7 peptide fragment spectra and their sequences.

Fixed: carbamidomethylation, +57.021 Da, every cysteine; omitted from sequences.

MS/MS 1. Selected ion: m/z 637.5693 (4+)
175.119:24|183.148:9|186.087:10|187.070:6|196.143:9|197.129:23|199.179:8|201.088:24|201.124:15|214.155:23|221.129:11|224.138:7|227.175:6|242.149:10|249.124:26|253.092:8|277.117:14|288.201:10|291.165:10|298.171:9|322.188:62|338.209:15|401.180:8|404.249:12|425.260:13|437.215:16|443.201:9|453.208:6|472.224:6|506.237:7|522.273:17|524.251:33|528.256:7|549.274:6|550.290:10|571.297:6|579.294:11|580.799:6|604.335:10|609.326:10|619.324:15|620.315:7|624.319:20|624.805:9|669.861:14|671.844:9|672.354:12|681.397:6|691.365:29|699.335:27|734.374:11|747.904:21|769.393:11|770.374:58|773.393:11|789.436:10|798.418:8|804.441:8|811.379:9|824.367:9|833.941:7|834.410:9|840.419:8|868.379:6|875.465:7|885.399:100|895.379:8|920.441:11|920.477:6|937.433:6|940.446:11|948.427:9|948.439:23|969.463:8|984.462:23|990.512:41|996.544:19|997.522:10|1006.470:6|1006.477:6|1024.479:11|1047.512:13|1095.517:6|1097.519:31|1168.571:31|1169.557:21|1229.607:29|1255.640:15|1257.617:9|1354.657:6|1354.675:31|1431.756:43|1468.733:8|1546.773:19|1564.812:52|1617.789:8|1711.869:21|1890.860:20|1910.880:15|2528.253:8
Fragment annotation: 175.119 [y1], 288.201 [y2], 425.260 [y3], 699.335 [y5], 770.374 [y6], 885.399 [y7], 443.201 [y7²⁺], 984.462 [y8], 1169.557 [y10], 242.149 [b2], 868.379 [y7-NH3], 1564.812 [y14-NH3], 224.138 [b2-H2O], 338.209 [b3-NH3], 811.379 [b7-H2O], 948.439 [b8-H2O], 1047.512 [b9-H2O], 524.251 [b9-H2O²⁺], 580.799 [b10-H2O²⁺], 624.319 [b11-H2O²⁺], 624.805 [b11-NH3²⁺], 1431.756 [b13-H2O], 1546.773 [b14-NH3], 773.393 [b14-H2O²⁺], 214.155 [a2]
Rank 1: QLLAQCDHVLSIANVDANCHIR
Reliability: probable

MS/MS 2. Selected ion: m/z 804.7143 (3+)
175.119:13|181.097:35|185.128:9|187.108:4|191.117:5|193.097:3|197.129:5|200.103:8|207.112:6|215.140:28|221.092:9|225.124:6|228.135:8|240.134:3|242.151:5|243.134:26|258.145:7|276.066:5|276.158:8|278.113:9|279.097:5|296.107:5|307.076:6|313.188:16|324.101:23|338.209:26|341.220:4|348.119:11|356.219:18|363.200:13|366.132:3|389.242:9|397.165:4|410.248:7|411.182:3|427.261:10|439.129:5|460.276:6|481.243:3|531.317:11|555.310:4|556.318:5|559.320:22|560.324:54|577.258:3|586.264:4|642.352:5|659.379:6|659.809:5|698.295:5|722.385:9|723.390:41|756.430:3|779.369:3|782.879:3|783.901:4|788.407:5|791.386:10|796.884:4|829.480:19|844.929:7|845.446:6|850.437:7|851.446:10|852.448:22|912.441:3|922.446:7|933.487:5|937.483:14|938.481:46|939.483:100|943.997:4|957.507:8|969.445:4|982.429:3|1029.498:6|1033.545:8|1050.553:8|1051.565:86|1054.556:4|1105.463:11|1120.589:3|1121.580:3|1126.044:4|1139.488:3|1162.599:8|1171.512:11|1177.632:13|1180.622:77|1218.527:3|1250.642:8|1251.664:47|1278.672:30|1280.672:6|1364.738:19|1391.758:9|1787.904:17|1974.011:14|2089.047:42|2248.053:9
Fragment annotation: 276.158 [y2], 389.242 [y3], 460.276 [y4], 531.317 [y5], 659.379 [y6], 829.480 [y8], 1120.589 [y10], 1177.632 [y11], 1278.672 [y12], 1391.758 [y13], 844.929 [y15²⁺], 1787.904 [y16], 943.997 [y17²⁺], 1974.011 [y18], 2089.047 [y19], 324.101 [b2], 439.129 [b3], 258.145 [y2-H2O], 642.352 [y6-NH3], 2248.053 [b20-H2O], 296.107 [a2]
Rank 1: YCDSVVCHITGYQGIQAAIEK
Reliability: confident

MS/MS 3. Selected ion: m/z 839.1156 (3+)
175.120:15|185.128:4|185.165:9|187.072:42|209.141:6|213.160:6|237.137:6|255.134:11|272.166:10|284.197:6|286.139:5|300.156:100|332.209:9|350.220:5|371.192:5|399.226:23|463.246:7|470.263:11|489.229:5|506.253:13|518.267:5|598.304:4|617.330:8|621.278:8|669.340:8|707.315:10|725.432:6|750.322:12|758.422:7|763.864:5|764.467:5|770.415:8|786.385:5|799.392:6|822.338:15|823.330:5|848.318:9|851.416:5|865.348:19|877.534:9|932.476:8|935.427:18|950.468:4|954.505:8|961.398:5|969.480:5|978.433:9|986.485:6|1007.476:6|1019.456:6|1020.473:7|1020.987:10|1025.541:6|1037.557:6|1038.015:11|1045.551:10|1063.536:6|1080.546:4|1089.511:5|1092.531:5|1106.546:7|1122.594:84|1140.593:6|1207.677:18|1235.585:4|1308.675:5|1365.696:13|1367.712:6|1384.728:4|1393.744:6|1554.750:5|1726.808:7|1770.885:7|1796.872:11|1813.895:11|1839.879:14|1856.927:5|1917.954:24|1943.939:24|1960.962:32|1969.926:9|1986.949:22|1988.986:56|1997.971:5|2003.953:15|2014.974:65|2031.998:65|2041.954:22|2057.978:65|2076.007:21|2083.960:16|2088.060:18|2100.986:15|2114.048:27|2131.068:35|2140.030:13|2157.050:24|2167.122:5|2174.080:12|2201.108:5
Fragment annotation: 175.120 [y1], 725.432 [y6], 954.505 [y8], 1025.541 [y9], 1122.594 [y10], 1308.675 [y11], 1365.696 [y12], 237.137 [b2], 350.220 [b3], 877.534 [b8], 1037.557 [b9], 1207.677 [b11], 1393.744 [b12], 332.209 [b3-H2O], 209.141 [a2]
Rank 1: HVLPLFGLCLGWPADNPDLKPR
Reliability: probable

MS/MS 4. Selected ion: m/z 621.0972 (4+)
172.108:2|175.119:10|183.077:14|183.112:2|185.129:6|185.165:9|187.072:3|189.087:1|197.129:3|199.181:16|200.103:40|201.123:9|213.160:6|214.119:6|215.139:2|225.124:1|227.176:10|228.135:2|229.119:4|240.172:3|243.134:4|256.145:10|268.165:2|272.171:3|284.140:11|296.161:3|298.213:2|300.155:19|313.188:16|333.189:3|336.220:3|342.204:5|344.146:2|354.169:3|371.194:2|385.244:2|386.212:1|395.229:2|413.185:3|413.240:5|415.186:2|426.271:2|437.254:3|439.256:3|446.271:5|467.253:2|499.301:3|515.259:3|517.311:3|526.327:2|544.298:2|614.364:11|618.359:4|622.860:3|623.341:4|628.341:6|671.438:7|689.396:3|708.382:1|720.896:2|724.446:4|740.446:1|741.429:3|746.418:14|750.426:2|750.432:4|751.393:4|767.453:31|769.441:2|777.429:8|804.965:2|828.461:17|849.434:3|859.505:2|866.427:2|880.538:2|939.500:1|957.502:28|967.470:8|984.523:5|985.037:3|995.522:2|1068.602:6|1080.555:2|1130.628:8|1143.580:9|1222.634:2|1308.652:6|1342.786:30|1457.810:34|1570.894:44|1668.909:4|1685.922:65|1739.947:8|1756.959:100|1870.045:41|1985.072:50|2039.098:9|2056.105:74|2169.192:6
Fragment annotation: 175.119 [y1], 671.438 [y5], 336.220 [y5²⁺], 1130.628 [y9], 1342.786 [y11], 1457.810 [y12], 1570.894 [y13], 1685.922 [y14], 1756.959 [y15], 1870.045 [y16], 1985.072 [y17], 2056.105 [y18], 2169.192 [y19], 200.103 [b2], 313.188 [b3], 426.271 [b4], 769.441 [y6-NH3], 720.896 [y12-NH3²⁺], 1668.909 [y14-NH3], 1739.947 [y15-NH3], 984.523 [y17-NH3²⁺], 2039.098 [y18-NH3], 183.077 [b2-NH3], 296.161 [b3-NH3], 172.108 [a2], 183.112 [internal-LS-H2O], 185.129 [internal-LA], 185.165 [internal-VL-CO], 187.072 [internal-AD], 199.181 [internal-LL-CO], 201.123 [internal-LS], 213.160 [internal-VL], 227.176 [internal-LL], 228.135 [internal-LN], 229.119 [internal-DL], 298.213 [internal-LLA], 300.155 [internal-LAD], 342.204 [internal-DLL], 344.146 [internal-DLD], 371.194 [internal-ADLA], 413.240 [internal-LLAD], 415.186 [internal-DLAD]
Rank 1: AQLLADLADLDVLSKEDLLNRR
Reliability: confident

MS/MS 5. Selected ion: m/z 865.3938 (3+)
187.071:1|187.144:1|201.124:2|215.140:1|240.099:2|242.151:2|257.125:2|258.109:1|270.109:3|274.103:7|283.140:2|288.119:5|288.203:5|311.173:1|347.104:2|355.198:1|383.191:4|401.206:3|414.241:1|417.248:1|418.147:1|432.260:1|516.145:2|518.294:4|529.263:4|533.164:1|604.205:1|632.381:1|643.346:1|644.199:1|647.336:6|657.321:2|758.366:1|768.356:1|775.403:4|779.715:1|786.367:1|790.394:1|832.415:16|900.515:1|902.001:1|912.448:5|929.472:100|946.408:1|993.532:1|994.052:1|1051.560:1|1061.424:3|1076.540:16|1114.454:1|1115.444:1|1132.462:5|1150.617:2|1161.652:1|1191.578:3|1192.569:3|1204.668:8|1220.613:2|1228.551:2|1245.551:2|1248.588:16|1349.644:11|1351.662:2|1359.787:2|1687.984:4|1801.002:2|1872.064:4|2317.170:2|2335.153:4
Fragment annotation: 288.203 [y2], 417.248 [y3], 518.294 [y4], 647.336 [y5], 775.403 [y6], 832.415 [y7], 929.472 [y8], 1076.540 [y9], 1191.578 [y10], 1248.588 [y11], 1349.644 [y12], 187.071 [b2], 288.119 [b3], 401.206 [b4], 529.263 [b5], 657.321 [b6], 786.367 [b7], 946.408 [b8], 1061.424 [b9], 1132.462 [b10], 1245.551 [b11], 758.366 [y6-NH3], 912.448 [y8-NH3], 270.109 [b3-H2O], 383.191 [b4-H2O], 768.356 [b7-H2O], 1114.454 [b10-H2O], 1115.444 [b10-NH3], 187.144 [internal-TL-CO], 215.140 [internal-TL], 240.099 [internal-QE-H2O], 242.151 [internal-LQ], 257.125 [internal-QQ], 258.109 [internal-QE], 274.103 [internal-TGD], 283.140 [internal-PGQ], 347.104 [internal-CDA], 533.164 [internal-QECD]
Rank 1: ADTLQQECDALTGDFPGQETELR
Reliability: confident

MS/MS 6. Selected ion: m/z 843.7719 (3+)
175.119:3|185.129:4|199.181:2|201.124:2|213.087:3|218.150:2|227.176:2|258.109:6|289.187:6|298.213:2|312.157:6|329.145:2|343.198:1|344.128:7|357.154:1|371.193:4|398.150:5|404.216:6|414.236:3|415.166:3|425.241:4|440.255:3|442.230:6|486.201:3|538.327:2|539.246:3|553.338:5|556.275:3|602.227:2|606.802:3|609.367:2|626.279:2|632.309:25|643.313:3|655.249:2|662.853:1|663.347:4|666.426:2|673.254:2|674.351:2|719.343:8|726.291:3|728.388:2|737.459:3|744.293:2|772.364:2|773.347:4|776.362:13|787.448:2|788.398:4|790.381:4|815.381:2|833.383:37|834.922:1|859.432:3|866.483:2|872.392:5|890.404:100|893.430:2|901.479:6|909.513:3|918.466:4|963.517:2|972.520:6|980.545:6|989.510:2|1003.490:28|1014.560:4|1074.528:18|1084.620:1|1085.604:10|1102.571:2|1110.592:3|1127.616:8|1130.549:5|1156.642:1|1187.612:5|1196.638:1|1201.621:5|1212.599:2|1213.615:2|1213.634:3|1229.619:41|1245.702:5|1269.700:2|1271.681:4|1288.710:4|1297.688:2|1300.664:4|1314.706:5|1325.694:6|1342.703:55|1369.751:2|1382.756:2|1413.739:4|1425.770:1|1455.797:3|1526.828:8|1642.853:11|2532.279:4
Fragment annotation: 218.150 [y2], 289.187 [y3], 404.216 [y4], 632.309 [y6], 719.343 [y7], 776.362 [y8], 833.383 [y9], 890.404 [y10], 1003.490 [y11], 1074.528 [y12], 1187.612 [y13], 258.109 [b3], 371.193 [b4], 442.230 [b5], 556.275 [b6], 790.381 [b8], 918.466 [b9], 1130.549 [b11], 1229.619 [b12], 1342.703 [b13], 1455.797 [b14], 1526.828 [b15], 201.124 [y2-NH3], 815.381 [y9-H2O], 872.392 [y10-H2O], 539.246 [b6-NH3], 626.279 [b7-NH3], 772.364 [b8-H2O], 773.347 [b8-NH3], 1212.599 [b12-NH3], 606.802 [b12-NH3²⁺], 662.853 [b13-H2O²⁺], 663.347 [b13-NH3²⁺], 989.510 [b21-NH3²⁺], 343.198 [a4], 414.236 [a5], 1201.621 [a12], 1314.706 [a13], 185.129 [internal-LA], 199.181 [internal-II-CO], 213.087 [internal-PD], 227.176 [internal-II], 298.213 [internal-IIA], 312.157 [internal-PDV], 344.128 [internal-PMD], 415.166 [internal-PMDA], 425.241 [internal-PDVI], 486.201 [internal-PMDAA], 538.327 [internal-PDVII]
Rank 1: GAELANSFKPDVIIALGGGSPMDAAK
Reliability: confident

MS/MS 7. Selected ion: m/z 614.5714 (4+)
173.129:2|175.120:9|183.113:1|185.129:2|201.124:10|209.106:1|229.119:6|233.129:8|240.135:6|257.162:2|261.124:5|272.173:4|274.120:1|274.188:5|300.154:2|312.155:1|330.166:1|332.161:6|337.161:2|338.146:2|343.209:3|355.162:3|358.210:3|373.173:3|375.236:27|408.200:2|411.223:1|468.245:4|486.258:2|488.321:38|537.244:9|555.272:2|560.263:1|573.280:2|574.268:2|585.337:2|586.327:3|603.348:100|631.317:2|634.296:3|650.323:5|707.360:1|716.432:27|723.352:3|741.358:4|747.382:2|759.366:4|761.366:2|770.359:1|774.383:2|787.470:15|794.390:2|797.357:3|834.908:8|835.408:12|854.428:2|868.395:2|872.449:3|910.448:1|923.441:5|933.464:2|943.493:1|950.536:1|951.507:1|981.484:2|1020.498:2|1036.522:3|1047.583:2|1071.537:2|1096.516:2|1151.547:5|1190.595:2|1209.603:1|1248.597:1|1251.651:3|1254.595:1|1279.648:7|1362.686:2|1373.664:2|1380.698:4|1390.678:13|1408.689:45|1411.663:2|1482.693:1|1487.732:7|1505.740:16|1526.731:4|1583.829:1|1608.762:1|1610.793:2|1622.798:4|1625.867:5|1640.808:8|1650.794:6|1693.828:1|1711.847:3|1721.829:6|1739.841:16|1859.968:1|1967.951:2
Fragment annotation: 175.120 [y1], 274.188 [y2], 375.236 [y3], 488.321 [y4], 603.348 [y5], 716.432 [y6], 787.470 [y7], 950.536 [y8], 1047.583 [y9], 1583.829 [y14], 373.173 [b3], 486.258 [b4], 759.366 [b6], 872.449 [b7], 943.493 [b8], 1279.648 [b11], 1408.689 [b12], 1505.740 [b13], 834.908 [b14²⁺], 1739.841 [b15], 1967.951 [b17], 257.162 [y2-NH3], 358.210 [y3-NH3], 585.337 [y5-H2O], 586.327 [y5-NH3], 240.135 [b2-H2O], 355.162 [b3-H2O], 468.245 [b4-H2O], 741.358 [b6-H2O], 1190.595 [b10-H2O], 631.317 [b11-H2O²⁺], 1390.678 [b12-H2O], 1487.732 [b13-H2O], 1650.794 [b14-H2O], 1721.829 [b15-H2O], 1251.651 [a11], 1380.698 [a12], 1711.847 [a15], 173.129 [internal-LS-CO], 183.113 [internal-LS-H2O], 185.129 [internal-IA], 201.124 [internal-LS], 209.106 [internal-HA], 229.119 [internal-DL], 233.129 [internal-PY-CO], 261.124 [internal-PY], 274.120 [internal-SW], 300.154 [internal-AID], 312.155 [internal-DIT-H2O], 330.166 [internal-DIT], 332.161 [internal-PYA], 337.161 [internal-AQH], 338.146 [internal-HAE], 408.200 [internal-AQHA], 835.408 [b14²⁺+i]
Rank 1: EKDLSWIAQHAEPYAIDITVR
Reliability: confident

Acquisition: The sample was taken from Enterobacter cloacae. Proteins were digested with trypsin. MS/MS acquired on Q Exactive Plus. Fragments with a clear isotope pattern were recalculated as singly charged ions.